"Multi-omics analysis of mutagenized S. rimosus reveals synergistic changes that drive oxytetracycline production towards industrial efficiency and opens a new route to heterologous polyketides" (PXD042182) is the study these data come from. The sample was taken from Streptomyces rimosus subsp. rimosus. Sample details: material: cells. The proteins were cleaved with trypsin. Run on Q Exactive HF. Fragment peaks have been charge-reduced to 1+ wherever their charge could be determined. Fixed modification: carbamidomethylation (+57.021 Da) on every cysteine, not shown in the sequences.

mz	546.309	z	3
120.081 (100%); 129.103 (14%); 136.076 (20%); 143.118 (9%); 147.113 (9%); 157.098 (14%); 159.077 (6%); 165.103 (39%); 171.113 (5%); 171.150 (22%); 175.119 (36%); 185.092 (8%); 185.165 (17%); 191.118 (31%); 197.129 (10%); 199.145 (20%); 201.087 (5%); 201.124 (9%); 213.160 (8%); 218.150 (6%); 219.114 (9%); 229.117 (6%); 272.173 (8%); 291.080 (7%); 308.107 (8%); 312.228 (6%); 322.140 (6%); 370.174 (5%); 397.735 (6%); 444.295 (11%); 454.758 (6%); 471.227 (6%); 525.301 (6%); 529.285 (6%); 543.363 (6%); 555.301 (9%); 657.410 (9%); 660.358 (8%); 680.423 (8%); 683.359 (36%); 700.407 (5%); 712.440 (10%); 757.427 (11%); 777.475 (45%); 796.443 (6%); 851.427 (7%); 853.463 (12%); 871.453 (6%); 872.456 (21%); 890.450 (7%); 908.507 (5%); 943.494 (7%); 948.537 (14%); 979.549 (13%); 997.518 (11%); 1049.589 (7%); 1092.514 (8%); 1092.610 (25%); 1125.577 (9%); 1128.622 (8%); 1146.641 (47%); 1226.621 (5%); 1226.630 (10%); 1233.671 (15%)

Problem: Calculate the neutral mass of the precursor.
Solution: By the relation M = (m/z − 1.00728) × 3, M is 1635.905 Da.

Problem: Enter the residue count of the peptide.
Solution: Residue count: 18.

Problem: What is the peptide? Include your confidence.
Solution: VVIVTGAGSGIGAATAHR
Certainty: near certain

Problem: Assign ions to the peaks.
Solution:
ion	m/z
a2	171.150
y1	175.119
b2	199.145
b3	312.228
y5	555.301
y7	683.359
y8	796.443
y9	853.463
y11	997.518
y13	1125.577
y14	1226.621

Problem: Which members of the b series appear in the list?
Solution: b2 and b3.

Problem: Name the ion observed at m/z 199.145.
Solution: At m/z 199.145: b2, corresponding to the first 2 residues (VV), charge 1+.